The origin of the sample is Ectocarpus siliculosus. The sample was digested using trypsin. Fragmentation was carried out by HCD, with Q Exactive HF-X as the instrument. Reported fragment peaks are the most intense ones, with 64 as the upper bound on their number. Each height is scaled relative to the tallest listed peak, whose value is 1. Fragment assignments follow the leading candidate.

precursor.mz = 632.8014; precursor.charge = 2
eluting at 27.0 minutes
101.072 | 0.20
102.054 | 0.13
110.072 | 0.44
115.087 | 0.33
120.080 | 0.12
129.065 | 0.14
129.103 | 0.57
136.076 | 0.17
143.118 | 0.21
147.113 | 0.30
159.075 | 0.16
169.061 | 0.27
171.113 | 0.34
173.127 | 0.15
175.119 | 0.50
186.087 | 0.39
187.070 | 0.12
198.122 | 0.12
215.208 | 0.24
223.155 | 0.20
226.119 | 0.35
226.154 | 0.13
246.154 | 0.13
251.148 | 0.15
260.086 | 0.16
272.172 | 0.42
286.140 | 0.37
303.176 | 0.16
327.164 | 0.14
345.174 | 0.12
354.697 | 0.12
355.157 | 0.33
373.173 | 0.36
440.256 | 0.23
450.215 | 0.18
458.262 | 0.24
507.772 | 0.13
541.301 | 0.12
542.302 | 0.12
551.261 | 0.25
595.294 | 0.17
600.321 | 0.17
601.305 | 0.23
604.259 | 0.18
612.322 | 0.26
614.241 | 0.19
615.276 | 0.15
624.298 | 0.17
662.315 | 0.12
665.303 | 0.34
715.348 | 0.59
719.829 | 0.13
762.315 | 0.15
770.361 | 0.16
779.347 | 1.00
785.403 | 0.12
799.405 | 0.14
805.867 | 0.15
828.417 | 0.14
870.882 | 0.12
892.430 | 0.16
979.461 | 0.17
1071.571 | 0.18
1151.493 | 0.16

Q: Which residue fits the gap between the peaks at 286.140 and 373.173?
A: For a gap of 87.033, the match is serine (S), with residue mass 87.032.

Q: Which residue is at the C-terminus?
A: It is arginine (R).

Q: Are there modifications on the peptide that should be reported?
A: Yep: oxidation on M9.

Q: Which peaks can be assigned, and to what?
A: [(175.119, "y1 +R"), (303.176, "y2 +Q"), (450.215, "y3 +M[Oxidation]"), (551.261, "y4 +T"), (665.303, "y5 +N"), (779.347, "y6 +N"), (892.430, "y7 +I"), (979.461, "y8 +S"), (171.113, "b2 +LG"), (286.140, "b3 +D"), (373.173, "b4 +S"), (601.305, "y5-CH4SO"), (715.348, "y6-CH4SO"), (762.315, "y6-NH3"), (355.157, "b4-H2O"), (143.118, "a2"), (345.174, "a4"), (260.086, "GDS internal"), (101.072, "immonium Q")]

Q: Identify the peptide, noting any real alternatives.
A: LGDSINNTM[Oxidation]QR
Estimated confidence: 0.99

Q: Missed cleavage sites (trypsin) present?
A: None.

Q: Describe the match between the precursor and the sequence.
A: We calculate m/z 632.8012, so the error is +0.4 ppm.